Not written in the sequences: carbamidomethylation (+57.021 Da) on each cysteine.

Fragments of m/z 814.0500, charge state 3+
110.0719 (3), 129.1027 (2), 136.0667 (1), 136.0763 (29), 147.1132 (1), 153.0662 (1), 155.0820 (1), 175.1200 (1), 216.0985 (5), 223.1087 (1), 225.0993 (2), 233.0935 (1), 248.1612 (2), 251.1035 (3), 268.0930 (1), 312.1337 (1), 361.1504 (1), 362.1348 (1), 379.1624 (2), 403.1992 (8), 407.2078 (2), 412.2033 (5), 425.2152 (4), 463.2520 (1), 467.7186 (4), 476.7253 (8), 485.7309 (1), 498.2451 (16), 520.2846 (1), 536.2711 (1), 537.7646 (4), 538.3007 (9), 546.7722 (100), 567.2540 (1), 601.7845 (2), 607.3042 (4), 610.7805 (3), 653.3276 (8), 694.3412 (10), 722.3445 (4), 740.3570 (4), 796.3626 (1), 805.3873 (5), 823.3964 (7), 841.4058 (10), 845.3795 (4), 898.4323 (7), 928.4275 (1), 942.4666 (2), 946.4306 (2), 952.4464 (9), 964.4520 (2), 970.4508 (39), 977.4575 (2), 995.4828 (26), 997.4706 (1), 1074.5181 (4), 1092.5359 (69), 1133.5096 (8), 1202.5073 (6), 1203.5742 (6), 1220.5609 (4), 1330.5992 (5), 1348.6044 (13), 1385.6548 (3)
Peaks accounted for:
147.1132 y1
248.1612 y2
463.2520 y4
607.3042 y6
694.3412 y7
898.4323 y9
995.4828 y10
498.2451 y10++
1092.5359 y11
546.7722 y11++
225.0993 b2
312.1337 b3
425.2152 b4
538.3007 b5
653.3276 b6
740.3570 b7
841.4058 b8
970.4508 b9
485.7309 b9++
1133.5096 b10
610.7805 b11++
1348.6044 b12
129.1027 y1-H2O
1074.5181 y11-H2O
537.7646 y11-H2O++
1203.5742 y12-NH3
407.2078 b4-H2O
520.2846 b5-H2O
722.3445 b7-H2O
823.3964 b8-H2O
412.2033 b8-H2O++
952.4464 b9-H2O
476.7253 b9-H2O++
1330.5992 b12-H2O
155.0820 internal PG
216.0985 internal SQ
223.1087 internal YS-CO
233.0935 internal YS-H2O
251.1035 internal YS
361.1504 internal YSQ-H2O
379.1624 internal YSQ
110.0719 imm(H)
136.0763 imm(Y)
Matches:
- HSSIIDSTEYSQPPGFSGSSQTK, 99%
Molecular formula: C104H158N28O40; Theoretical neutral mass: 2439.1190 Da; Precursor mass error: +3.8 ppm; Matched intensity: 89%; Bonds covered: 18 of 22; From protein: E3 ubiquitin-protein ligase COP1 (COP1, Q8NHY2); Protein's organism: Homo sapiens; Observed mass: 2439.128 Da; Residues the ladder does not order: H1-S2, G15-F16, G18-S19, S20-Q21

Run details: The specimen is from Homo sapiens. The data were collected using HCD fragmentation.